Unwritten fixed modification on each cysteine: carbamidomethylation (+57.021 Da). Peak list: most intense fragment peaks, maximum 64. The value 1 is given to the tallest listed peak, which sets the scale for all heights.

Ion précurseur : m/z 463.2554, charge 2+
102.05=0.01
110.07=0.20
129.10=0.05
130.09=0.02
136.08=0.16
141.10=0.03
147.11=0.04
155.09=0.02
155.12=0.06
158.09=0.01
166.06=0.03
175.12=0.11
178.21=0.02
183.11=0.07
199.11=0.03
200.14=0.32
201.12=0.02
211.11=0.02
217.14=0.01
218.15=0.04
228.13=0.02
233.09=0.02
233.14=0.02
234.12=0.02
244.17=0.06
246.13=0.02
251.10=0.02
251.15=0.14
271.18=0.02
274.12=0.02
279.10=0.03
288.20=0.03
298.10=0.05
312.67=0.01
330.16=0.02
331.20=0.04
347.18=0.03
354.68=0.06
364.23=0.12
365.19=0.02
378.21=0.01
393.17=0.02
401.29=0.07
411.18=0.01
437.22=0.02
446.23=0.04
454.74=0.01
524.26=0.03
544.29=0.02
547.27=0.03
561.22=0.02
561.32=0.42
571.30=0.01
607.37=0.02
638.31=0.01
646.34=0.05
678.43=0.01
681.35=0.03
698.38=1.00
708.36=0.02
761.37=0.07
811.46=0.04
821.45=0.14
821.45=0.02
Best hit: NIHCLIR (prob. 0.99)
Precursor mass error: -0.1 ppm | Matched intensity: 63% | Bond coverage: 6 of 6 | Measured neutral mass: 924.496 Da | Stretches of unproven order: none
Marked peaks:
* 110.07 = H immonium
* 158.09 = y1-NH3
* 175.12 = y1
* 200.14 = a2
* 211.11 = b2-NH3
* 228.13 = b2
* 251.15 = int(IH)
* 271.18 = y2-NH3
* 274.12 = int(CL)
* 288.20 = y2
* 298.10 = int(HC)
* 347.18 = b3-H2O
* 365.19 = b3
* 401.29 = y3
* 411.18 = int(IHC)
* 454.74 = precursor-NH3++
* 524.26 = int(IHCL)
* 544.29 = y4-NH3
* 561.32 = y4
* 681.35 = y5-NH3
* 698.38 = y5
* 811.46 = y6

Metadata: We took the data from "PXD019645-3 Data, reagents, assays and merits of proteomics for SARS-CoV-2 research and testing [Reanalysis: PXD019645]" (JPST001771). The sample: material: cells. For digestion, trypsin was used. What were the spectra measured on? Orbitrap Fusion Lumos.